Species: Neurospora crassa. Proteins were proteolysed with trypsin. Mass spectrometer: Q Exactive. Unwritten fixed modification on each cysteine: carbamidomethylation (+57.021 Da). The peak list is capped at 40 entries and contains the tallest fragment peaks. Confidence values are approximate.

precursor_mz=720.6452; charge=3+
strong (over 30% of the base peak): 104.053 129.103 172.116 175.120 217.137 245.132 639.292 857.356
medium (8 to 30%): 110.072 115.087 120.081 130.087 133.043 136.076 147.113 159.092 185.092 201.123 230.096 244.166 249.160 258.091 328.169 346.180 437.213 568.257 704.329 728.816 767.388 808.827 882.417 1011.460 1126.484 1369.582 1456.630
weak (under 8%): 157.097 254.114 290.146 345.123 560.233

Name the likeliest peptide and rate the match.
1. MLTTPCSGWDEDKAMFDR (confidence 99%)

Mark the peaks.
[(104.053, "immonium M"), (120.081, "immonium F"), (133.043, "immonium C(cam)"), (159.092, "immonium W"), (175.120, "y_1"), (217.137, "a_2"), (230.096, "internal-PC-CO"), (245.132, "b_2"), (258.091, "internal-PC"), (290.146, "y_2"), (328.169, "b_3-H2O"), (345.123, "internal-PCS"), (346.180, "b_3"), (437.213, "y_3"), (568.257, "y_4"), (639.292, "y_5"), (728.816, "y_12++"), (767.388, "y_6"), (808.827, "y_13++"), (857.356, "y_14++"), (882.417, "y_7"), (1011.460, "y_8"), (1126.484, "y_9"), (1369.582, "y_11"), (1456.630, "y_12")]

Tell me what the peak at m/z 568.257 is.
Ion: y_4. m/z: 568.257. Corresponds to the last 4 residues (MFDR), charge 1+.

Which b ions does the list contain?
b2 and b3.

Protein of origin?
biotin synthase (bio-1, Q7RXK2), residues 381 to 398.

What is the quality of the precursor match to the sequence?
The computed m/z is 720.6447; the error is therefore +0.7 ppm.